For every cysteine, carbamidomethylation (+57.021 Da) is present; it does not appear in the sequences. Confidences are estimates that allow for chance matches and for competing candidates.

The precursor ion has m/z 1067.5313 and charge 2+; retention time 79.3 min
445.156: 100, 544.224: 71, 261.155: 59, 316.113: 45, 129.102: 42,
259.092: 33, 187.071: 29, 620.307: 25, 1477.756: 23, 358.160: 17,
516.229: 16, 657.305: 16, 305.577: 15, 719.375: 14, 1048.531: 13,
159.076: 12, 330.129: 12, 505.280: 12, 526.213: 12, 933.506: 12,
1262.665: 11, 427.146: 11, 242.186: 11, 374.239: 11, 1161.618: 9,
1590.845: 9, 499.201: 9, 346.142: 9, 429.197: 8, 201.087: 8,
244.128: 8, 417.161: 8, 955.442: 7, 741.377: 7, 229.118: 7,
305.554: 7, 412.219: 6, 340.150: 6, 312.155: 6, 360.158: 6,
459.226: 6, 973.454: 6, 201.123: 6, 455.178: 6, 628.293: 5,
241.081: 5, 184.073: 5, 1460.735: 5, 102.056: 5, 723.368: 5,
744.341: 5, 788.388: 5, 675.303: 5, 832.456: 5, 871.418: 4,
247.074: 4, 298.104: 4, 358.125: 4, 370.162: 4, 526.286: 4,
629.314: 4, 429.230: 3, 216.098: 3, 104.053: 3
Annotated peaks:
  102.056 imm. E
  104.053 imm. M
  159.076 a2
  187.071 b2
  201.087 internal AE
  201.123 internal IS
  216.098 internal SQ
  229.118 internal EV
  241.081 internal EE-H2O
  242.186 internal IK
  244.128 y2-NH3
  247.074 internal DM
  259.092 internal EE
  261.155 y2
  298.104 b3-H2O
  316.113 b3
  330.129 internal AEE
  340.150 internal EEV-H2O
  346.142 internal VDM
  358.160 internal EEV
  360.158 internal DMI
  374.239 y3
  417.161 a4
  427.146 b4-H2O
  429.197 internal AEEV
  445.156 b4
  459.226 internal IVDM
  505.280 y4
  516.229 a5
  526.213 b5-H2O
  544.224 b5
  620.307 y5
  629.314 a6
  657.305 b6
  719.375 y6
  744.341 b7
  832.456 y7
  933.506 y8
  955.442 b9-H2O
  973.454 b9
  1048.531 y9
  1161.618 y10
  1262.665 y11
  1460.735 y13-NH3
  1477.756 y13
  1590.845 y14
Match: DAEEVISQTIDTIVDMIKN (0.99)
Elemental formula: C90H152N22O35S
Theoretical neutral mass: 2133.0511 Da
Intensity explained: 83%
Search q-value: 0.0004
Source protein: Collagen alpha-1(VI) chain (Col6a1, Q04857)
Location: 222-240
Taxon: Mus musculus
Stretches of unproven order: D1-A2, K18-N19

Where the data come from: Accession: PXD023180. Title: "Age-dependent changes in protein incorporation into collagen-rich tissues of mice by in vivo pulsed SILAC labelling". The sample analysed here came from Mus musculus. The sample: treatment: pulsed SILAC heavy lysine diet. Proteins were digested with trypsin. Fragmented using HCD.